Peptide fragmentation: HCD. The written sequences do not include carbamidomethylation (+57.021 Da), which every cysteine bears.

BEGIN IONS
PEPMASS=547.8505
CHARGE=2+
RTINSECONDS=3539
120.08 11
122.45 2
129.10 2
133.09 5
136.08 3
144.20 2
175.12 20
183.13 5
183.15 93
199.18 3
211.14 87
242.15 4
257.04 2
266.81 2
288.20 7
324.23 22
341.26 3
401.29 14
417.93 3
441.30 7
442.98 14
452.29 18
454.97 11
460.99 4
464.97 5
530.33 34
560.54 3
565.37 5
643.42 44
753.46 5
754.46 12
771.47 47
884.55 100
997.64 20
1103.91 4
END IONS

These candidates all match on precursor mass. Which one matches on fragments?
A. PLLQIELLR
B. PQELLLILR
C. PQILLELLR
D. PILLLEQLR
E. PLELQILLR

Result: A, PLLQIELLR. Per candidate, the matched b and y ions number 12 for A, 4 for B, 8 for C, 7 for D and 6 for E.

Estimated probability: 0.99
Peak assignments: 175.12 = y(1) +R | 288.20 = y(2) +L | 401.29 = y(3) +L | 530.33 = y(4) +E | 643.42 = y(5) +I | 771.47 = y(6) +Q | 884.55 = y(7) +L | 997.64 = y(8) +L | 211.14 = b(2) +PL | 324.23 = b(3) +L | 452.29 = b(4) +Q | 565.37 = b(5) +I | 753.46 = y(6)-18 | 183.15 = a(2) | 242.15 = internal LQ